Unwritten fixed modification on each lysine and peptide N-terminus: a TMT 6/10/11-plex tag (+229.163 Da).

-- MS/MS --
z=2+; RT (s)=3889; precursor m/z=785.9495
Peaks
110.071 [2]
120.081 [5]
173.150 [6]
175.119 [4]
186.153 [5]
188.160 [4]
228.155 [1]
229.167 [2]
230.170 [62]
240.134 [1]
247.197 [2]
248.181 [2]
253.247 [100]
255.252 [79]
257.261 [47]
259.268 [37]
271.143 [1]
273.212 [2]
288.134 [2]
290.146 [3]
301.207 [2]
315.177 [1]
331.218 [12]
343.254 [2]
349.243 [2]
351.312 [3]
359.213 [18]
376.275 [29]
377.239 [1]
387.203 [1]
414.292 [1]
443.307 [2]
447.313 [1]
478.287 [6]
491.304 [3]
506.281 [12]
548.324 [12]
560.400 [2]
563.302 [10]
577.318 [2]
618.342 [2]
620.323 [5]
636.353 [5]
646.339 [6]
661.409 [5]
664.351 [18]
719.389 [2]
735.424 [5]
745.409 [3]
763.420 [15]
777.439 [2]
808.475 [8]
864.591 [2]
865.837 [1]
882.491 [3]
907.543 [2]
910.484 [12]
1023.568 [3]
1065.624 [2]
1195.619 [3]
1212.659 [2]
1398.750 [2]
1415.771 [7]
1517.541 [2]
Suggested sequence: EFGTVFLGDK
Confidence: 0.99
Formula: C68[13C]8H117N13[15N]2O20 | Calculated mass: 1569.8808 Da | Precursor mass error: +2.3 ppm | Explained intensity: 43% | Backbone bonds with an ion: 9 of 9 | Neutral mass: 1569.884 Da | Order not fixed by the main ion series: none
Fragment annotation: 230.17 (cleaved tag), 376.28 (y1), 664.35 (b4), 359.21 (b1), 763.42 (b5), 331.22 (a1), 910.48 (b6), 548.32 (y3), 506.28 (b2), 563.30 (b3), 808.48 (y5), 646.34 (b4-H2O), 478.29 (a2), 120.08 (Imm-F), 661.41 (y4), 735.42 (a5), 636.35 (a4), 882.49 (a6), 1023.57 (b7), 745.41 (b5-H2O), 1195.62 (b9), 491.30 (y2), 777.44 (prec-NH3^2), 907.54 (y6)

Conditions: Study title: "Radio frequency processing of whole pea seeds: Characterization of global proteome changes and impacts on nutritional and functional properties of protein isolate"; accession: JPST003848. This sample is of Lathyrus oleraceus subsp. oleraceus origin. Sample conditions: material: seed protein isolate. Protease used: trypsin. The instrument in this experiment was Q Exactive.